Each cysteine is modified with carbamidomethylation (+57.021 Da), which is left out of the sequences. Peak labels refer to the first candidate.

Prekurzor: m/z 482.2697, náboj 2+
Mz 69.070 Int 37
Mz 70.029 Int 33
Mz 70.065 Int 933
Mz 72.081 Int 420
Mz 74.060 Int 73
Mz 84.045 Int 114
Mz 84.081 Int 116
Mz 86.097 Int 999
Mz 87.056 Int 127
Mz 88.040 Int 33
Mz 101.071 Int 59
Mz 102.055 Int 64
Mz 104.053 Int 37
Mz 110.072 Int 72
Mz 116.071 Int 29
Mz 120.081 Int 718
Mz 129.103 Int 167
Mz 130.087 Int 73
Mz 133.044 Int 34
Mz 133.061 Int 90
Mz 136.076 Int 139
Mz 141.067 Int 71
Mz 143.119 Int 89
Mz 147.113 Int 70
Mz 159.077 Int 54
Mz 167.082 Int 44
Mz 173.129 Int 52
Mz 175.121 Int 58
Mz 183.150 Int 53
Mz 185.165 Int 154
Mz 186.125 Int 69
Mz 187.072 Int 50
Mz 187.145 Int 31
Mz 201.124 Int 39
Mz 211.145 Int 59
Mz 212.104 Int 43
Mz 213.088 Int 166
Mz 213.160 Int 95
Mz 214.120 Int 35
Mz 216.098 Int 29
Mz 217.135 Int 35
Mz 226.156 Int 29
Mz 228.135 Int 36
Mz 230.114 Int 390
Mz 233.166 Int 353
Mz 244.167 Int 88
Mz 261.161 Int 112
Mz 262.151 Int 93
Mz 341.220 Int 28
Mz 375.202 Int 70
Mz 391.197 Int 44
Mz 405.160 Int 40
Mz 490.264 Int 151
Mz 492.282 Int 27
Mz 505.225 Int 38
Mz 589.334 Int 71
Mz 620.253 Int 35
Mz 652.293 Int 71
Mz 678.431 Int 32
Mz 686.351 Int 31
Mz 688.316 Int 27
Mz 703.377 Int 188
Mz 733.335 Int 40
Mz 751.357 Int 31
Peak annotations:
- imm V, 72.081
- imm E-H2O, 84.045
- imm L/I, 86.097
- imm N, 87.056
- imm E, 102.055
- imm F, 120.081
- y1, 175.121
- internal NV-CO, 186.125
- internal NV, 214.120
- internal LN, 228.135
- a2, 233.166
- b2, 261.161
- y2, 262.151
- b3, 375.202
- y3, 391.197
- y4, 490.264
- y5, 589.334
- y6-NH3, 686.351
- y6, 703.377
Ranked matches: {"FLNVVESR": "high"}
Modified residues: none
Elemental formula: C43H70N12O13
Calculated mass: 962.5185 Da
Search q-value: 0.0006
Observed mass: 962.525 Da
Order taken from the database: F1-L2

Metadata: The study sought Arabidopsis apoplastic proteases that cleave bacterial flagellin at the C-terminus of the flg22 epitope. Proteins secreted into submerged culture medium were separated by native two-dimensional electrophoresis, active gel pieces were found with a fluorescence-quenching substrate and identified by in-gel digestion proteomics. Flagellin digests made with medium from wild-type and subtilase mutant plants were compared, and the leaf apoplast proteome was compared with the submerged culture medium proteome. The sample: organism: Arabidopsis thaliana; strain: Columbia; material: submerged culture medium; genotype: wild type; medium: B5 liquid medium with 1% sucrose; extract: Lys-C/trypsin digest. The digest was prepared with trypsin. Data were collected with HCD fragmentation on Q Exactive.